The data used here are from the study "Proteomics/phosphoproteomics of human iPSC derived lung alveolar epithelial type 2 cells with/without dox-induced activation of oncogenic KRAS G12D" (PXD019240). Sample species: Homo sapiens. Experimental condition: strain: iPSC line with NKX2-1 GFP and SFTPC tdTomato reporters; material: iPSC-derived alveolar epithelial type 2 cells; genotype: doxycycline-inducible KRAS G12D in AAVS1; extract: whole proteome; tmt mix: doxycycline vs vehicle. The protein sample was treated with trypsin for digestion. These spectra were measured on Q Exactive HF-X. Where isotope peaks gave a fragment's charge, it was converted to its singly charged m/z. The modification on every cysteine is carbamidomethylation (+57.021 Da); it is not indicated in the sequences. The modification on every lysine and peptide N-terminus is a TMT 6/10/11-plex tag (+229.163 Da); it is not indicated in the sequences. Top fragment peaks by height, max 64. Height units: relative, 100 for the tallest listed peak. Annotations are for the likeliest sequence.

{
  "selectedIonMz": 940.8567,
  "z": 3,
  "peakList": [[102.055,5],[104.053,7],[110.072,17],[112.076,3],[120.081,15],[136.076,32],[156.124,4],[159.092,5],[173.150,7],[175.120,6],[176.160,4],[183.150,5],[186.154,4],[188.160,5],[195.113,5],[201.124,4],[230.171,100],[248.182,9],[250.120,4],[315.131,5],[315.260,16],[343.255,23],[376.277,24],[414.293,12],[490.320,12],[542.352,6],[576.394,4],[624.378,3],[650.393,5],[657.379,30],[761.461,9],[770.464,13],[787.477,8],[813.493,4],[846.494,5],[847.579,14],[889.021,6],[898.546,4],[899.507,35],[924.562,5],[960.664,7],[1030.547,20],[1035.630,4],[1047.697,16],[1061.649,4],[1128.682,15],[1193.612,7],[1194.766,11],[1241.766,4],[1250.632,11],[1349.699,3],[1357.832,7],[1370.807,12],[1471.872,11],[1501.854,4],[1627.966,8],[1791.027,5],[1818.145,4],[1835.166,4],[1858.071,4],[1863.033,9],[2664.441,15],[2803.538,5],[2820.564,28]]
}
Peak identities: y1 = 376.277; y2 = 490.320; y3 = 847.579; y4 = 960.664; y5 = 1047.697; y6 = 1194.766; y7 = 1357.832; y8 = 1471.872; y10 = 1627.966; y11 = 1791.027; b1 = 343.255; b2 = 414.293; b3 = 542.352; b4 = 657.379; b5 = 770.464; b6 = 899.507; b7 = 1030.547; b8 = 1193.612; b9 = 1250.632; b10 = 1349.699; a1 = 315.260; precursor = 2820.564; internal-SI = 201.124; internal-AQD = 315.131; E immonium = 102.055; M immonium = 104.053; F immonium = 120.081; Y immonium = 136.076; cleaved tag = 230.171
Plausible peptides:
1. IAQDLEMYGVNYFSIKNK [99%]
PTMs: only the fixed ones; Calculated mass: 2819.5500 Da; Precursor mass error: -0.6 ppm; Backbone bonds with an ion: 17 of 17; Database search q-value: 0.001; From protein: Moesin (MSN, P26038); Protein positions: 194-211; Measured neutral mass: 2819.548 Da